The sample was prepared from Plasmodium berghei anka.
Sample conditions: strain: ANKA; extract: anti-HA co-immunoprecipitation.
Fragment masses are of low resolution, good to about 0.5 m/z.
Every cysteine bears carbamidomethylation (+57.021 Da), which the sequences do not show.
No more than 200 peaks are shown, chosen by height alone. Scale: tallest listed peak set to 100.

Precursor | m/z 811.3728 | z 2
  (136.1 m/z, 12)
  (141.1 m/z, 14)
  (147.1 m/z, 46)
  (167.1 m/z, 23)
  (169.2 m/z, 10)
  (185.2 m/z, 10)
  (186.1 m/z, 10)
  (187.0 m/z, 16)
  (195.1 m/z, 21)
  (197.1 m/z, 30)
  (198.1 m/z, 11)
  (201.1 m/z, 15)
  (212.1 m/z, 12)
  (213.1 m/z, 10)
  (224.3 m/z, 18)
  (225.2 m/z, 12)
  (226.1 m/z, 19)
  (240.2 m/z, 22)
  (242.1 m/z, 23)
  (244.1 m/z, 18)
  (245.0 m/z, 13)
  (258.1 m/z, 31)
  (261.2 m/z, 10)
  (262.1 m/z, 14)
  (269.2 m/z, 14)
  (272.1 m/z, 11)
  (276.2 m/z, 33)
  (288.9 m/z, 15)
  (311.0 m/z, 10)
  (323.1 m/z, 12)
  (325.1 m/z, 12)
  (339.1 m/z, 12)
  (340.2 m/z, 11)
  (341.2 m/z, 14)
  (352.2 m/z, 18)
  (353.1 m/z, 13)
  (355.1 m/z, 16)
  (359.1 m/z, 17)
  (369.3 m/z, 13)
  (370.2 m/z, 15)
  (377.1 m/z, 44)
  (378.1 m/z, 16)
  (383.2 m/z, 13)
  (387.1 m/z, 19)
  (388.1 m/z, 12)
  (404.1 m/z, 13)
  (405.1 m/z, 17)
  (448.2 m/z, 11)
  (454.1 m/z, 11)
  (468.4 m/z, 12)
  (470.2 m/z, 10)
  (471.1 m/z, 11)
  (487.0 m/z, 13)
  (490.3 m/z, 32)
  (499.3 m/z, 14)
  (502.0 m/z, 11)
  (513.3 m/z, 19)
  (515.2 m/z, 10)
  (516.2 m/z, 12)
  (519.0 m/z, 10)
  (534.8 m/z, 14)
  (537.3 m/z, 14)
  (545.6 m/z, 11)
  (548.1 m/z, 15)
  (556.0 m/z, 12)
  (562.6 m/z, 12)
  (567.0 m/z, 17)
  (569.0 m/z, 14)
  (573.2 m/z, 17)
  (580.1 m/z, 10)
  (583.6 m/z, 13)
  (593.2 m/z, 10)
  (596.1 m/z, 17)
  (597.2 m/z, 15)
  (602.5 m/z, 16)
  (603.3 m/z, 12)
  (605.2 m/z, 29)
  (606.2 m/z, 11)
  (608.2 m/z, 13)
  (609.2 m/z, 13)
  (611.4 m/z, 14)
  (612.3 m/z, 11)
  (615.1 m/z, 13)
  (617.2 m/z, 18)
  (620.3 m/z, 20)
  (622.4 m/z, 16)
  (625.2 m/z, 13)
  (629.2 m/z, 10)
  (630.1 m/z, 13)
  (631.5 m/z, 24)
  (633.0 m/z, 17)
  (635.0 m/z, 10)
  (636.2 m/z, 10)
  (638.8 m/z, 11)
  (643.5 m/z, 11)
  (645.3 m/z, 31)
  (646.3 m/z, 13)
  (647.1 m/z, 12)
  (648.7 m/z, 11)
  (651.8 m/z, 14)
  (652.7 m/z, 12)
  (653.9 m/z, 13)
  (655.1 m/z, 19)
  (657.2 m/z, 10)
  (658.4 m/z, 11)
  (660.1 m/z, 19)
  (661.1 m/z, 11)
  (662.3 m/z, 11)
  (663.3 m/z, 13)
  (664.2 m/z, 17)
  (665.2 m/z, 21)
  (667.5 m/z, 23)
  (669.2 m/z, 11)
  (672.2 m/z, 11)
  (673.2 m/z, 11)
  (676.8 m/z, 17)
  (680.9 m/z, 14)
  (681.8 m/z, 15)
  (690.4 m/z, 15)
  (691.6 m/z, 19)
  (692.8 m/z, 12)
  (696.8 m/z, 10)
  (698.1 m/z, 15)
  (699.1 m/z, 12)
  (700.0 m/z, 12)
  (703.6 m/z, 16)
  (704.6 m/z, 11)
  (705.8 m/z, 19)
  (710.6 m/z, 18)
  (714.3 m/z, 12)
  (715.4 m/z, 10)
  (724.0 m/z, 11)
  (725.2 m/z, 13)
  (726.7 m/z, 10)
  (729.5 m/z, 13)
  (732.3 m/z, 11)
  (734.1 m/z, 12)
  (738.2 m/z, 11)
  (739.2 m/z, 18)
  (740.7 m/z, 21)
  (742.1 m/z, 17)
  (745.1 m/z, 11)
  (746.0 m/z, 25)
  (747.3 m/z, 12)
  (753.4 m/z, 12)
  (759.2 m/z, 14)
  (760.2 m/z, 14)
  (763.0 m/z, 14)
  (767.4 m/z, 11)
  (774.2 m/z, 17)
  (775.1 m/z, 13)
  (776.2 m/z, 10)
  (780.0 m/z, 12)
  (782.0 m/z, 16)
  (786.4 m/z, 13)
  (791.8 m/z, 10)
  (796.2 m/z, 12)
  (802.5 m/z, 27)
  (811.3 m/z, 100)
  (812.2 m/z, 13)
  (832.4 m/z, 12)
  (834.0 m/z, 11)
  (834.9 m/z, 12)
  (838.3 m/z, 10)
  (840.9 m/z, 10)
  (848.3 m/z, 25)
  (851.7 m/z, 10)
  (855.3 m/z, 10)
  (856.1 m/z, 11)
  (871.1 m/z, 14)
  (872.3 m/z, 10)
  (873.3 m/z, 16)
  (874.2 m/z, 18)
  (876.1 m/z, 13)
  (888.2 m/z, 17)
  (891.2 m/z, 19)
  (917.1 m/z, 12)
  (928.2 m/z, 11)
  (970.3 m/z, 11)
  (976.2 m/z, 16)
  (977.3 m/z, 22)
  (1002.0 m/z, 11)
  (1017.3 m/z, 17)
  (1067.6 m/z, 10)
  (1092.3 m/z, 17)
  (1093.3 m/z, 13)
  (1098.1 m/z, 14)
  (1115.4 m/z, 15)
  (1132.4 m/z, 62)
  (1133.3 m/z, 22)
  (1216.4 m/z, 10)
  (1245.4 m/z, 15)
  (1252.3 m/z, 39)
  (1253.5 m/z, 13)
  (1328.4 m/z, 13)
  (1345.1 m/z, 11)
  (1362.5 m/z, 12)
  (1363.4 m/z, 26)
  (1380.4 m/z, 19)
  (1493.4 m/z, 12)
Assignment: KIQCDENEDITEK - 99%
Theoretical neutral mass: 1620.7301 Da; Mass error: +0.6 ppm; Bonds covered: 11 of 12; Observed mass: 1620.731 Da; Residues the ladder does not order: K1-I2
Interpreted peaks: 147.1: y1; 276.2: y2; 377.1: y3; 490.3: y4; 605.2: y5; 848.3: y7; 977.3: y8; 1092.3: y9; 1252.3: y10; 1380.4: y11; 242.1: b2; 370.2: b3; 645.3: b5; 774.2: b6; 888.2: b7; 1017.3: b8; 1132.4: b9; 1245.4: b10; 352.2: b3-18; 513.3: b4-17; 617.2: a5; 802.5: prec-18^2; 378.1: y3+i; 606.2: y5+i; 646.3: b5+i; 1093.3: y9+i; 1133.3: b9+i; 1253.5: y10+i